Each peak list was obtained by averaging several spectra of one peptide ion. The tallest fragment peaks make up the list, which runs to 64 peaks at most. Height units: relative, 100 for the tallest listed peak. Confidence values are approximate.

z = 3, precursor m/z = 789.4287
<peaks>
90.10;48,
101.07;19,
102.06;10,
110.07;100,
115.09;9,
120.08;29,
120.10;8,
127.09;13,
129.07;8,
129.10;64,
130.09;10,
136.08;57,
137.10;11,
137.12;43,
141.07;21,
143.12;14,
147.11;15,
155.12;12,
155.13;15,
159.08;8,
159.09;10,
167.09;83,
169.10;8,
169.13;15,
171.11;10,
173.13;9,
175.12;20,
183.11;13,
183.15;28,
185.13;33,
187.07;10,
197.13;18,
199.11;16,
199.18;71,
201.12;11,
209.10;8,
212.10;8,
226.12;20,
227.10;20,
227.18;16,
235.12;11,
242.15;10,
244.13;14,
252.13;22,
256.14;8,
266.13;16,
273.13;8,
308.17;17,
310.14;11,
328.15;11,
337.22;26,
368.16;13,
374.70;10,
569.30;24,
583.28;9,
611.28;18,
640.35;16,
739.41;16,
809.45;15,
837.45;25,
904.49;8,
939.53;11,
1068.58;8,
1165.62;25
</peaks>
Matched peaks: 147.11 y1 +K | 569.30 y4 +H[Carbamidomethyl]LD | 640.35 y5 +A | 739.41 y6 +V | 939.53 y8 +TV | 1068.58 y9 +E | 1165.62 y10 +P | 227.18 b2 +LI | 837.45 b7 | 129.10 y1-H2O | 130.09 y1-NH3 | 244.13 y2-H2O | 199.18 a2 | 809.45 a7 | 252.13 internal PGP | 310.14 internal PET-H2O | 328.15 internal PET | 368.16 internal TEH | 102.06 Imm-E | 110.07 Imm-H
Matches:
* LIDKTEHPGPLPETVVAH[Carbamidomethyl]LDK: moderate, 80%
* LIDKTEHPGPLPETVVAHLD[Carbamidomethyl]K: very weak, 5%
The site of the modification is ambiguous.
From protein: S-adenosylmethionine decarboxylase proenzyme (speD, P0A7F6)
Protein positions: 91-111
Protein's organism: Escherichia coli

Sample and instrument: Sample: Escherichia coli. MS2 fragmentation method: HCD.